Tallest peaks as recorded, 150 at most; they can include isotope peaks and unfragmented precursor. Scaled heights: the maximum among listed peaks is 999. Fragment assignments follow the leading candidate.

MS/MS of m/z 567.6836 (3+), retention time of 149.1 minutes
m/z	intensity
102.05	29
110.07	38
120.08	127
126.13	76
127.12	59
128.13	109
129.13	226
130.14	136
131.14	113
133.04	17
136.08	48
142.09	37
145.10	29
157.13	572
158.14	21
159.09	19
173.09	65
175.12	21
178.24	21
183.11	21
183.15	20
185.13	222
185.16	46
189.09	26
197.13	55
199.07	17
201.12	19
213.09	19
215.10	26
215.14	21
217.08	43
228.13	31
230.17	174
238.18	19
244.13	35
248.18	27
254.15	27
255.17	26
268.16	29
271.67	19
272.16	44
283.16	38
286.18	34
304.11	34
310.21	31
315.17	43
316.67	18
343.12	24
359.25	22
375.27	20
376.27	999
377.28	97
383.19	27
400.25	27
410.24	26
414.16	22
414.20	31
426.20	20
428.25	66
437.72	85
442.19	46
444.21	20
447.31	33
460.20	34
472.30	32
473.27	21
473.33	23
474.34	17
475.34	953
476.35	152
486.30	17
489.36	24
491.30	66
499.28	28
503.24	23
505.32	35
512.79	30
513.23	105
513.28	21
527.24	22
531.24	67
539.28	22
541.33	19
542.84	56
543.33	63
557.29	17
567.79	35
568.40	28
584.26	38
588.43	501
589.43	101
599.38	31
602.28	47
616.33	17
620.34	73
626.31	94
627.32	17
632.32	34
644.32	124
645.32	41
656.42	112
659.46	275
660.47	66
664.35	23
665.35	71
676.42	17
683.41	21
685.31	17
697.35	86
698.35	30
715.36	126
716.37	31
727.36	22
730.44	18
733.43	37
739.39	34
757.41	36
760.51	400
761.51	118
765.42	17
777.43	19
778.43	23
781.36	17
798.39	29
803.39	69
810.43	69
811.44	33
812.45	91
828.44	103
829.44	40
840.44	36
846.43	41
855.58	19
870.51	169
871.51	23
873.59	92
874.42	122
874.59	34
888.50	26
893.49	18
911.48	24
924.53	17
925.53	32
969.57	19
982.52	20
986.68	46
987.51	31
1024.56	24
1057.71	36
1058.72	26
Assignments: {"376.27": "y1", "475.34": "y2", "238.18": "y2 2+", "588.43": "y3", "659.46": "y4", "760.51": "y5", "873.59": "y6", "986.68": "y7", "1057.71": "y8", "185.13": "b2", "272.16": "b3", "644.32": "b7", "715.36": "b8", "828.44": "b9", "359.25": "y1-NH3", "855.58": "y6-H2O", "254.15": "b3-H2O", "383.19": "b4-H2O", "527.24": "b6-H2O", "626.31": "b7-H2O", "697.35": "b8-H2O", "810.43": "b9-H2O", "1024.56": "b11-H2O", "157.13": "a2", "616.33": "a7", "145.10": "int TA-CO", "173.09": "int TA", "183.11": "int IS-H2O", "189.09": "int SE-CO", "197.13": "int IT-H2O", "199.07": "int SE-H2O", "201.12": "int IS", "215.14": "int IT", "217.08": "int SE", "228.13": "int GVA", "244.13": "int SGV", "268.16": "int ITA-H2O", "286.18": "int ITA", "304.11": "int SES", "315.17": "int SGVA", "102.05": "Imm-E", "230.17": "intact tag", "126.13": "reporter", "127.12": "reporter", "128.13": "reporter", "129.13": "reporter", "130.14": "reporter", "131.14": "reporter", "158.14": "a2 M+1", "377.28": "y1 M+1", "476.35": "y2 M+1", "589.43": "y3 M+1", "627.32": "b7-H2O M+1", "645.32": "b7 M+1", "660.47": "y4 M+1", "698.35": "b8-H2O M+1", "716.37": "b8 M+1", "761.51": "y5 M+1", "811.44": "b9-H2O M+1", "829.44": "b9 M+1", "874.59": "y6 M+1", "1058.72": "y8 M+1"}
Call: AISESGVALITALVK[+229.1629]
Confidence in the match: 99%
Elemental formula: C74[13C]4H138N17[15N]O23
Calculated mass: 1700.0287 Da
Precursor error: +0.2 ppm
Intensity explained: 69%

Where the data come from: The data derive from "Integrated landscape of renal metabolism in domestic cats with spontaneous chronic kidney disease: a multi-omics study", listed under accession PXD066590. In terms of species, the sample is from Felis catus. Experimental condition: material: kidney cortex. Proteolysis: trypsin. Data were collected on Orbitrap Fusion Lumos.